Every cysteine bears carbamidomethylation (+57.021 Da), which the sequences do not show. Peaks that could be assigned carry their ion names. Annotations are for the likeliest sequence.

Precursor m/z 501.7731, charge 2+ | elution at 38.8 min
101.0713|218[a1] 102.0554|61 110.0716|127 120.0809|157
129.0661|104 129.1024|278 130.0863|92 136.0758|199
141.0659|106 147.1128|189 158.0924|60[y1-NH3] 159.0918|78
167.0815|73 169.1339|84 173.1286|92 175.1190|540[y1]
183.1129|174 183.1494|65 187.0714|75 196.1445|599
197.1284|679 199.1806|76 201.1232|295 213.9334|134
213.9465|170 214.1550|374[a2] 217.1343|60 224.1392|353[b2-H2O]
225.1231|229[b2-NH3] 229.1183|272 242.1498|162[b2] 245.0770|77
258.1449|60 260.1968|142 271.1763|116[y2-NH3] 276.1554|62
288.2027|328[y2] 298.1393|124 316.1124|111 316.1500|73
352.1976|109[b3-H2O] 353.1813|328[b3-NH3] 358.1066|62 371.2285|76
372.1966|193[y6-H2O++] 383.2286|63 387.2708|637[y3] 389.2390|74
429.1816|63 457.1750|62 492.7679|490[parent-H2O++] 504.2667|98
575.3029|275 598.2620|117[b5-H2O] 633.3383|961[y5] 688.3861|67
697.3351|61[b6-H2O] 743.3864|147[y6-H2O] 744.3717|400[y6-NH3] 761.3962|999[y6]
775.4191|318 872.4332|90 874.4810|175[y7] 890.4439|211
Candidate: QLQMDVIR (99%)
Modified residues: none | Elemental formula: C42H75N13O13S | Theoretical neutral mass: 1001.5328 Da | Precursor error: -1.1 ppm | Explained intensity: 52% | Backbone bonds with an ion: 6 of 7 | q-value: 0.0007 | Source protein: Twinfilin-1 (TWF1, Q12792) | Position in protein: 286-293 | Order not shown by the fragments: M4-D5

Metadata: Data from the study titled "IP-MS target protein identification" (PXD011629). Sample details: material: SDS-PAGE gel band of immunoprecipitate; treatment: immunoprecipitation with monoclonal antibody; extract: antibody pull-down, in-gel digest. The peptides come from proteins digested with trypsin. Fragmentation by HCD.